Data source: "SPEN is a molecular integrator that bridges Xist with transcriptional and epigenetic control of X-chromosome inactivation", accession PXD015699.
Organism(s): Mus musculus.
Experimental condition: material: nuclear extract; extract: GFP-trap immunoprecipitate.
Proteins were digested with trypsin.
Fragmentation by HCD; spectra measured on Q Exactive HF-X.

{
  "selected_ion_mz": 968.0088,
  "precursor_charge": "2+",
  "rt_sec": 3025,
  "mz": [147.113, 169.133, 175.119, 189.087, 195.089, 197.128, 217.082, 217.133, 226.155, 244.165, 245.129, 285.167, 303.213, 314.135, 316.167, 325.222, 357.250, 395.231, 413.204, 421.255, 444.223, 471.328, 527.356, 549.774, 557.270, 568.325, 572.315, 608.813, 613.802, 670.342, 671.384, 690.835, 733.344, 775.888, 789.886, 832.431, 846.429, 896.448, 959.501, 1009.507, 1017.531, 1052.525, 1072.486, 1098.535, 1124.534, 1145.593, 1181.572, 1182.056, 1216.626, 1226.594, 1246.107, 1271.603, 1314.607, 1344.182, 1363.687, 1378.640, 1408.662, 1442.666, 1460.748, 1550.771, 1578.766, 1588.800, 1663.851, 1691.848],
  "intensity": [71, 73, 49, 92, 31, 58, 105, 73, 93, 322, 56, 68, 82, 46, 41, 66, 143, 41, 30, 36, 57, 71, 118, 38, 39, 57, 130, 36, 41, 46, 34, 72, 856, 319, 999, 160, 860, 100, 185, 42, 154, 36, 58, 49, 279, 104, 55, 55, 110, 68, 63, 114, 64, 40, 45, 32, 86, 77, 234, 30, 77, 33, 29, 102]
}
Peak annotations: {"147.113": "y1 +K", "244.165": "y2 +P", "357.250": "y3 +L", "527.356": "y5 +GL", "285.167": "b3 +RGA", "1009.507": "b10", "1124.534": "b11 +D", "1271.603": "b12 +F", "1408.662": "b13 +H", "733.344": "b14^2 +G", "1578.766": "b15 +L", "789.886": "b15^2", "1691.848": "b16 +L", "846.429": "b16^2", "226.155": "y2-H2O", "1550.771": "a15", "1663.851": "a16", "959.501": "p-NH3^2", "195.089": "internal-HG", "421.255": "internal-HGLL"}
Candidate sequences:
* RGAPPSSNIEDFHGLLPK 0.99
Monoisotopic mass: 1934.0010 Da
Share of listed intensity explained: 58%
Measured neutral mass: 1934.003 Da
Order taken from the database: R1-A3, P4-E10
Probably co-isolated: SEPVKEEGSELEQPFAQATSSVGPDRK (3+, m/z 968.14): b2 217.082, y2 303.213, b3 314.135, b4 413.204, y5 572.315, b6 670.342, y6 671.384, y10 1017.531, b10 1072.486, y11 1145.593, y12 1216.626, b12 1314.607, b13 1442.666, y14 1460.748, y15 1588.800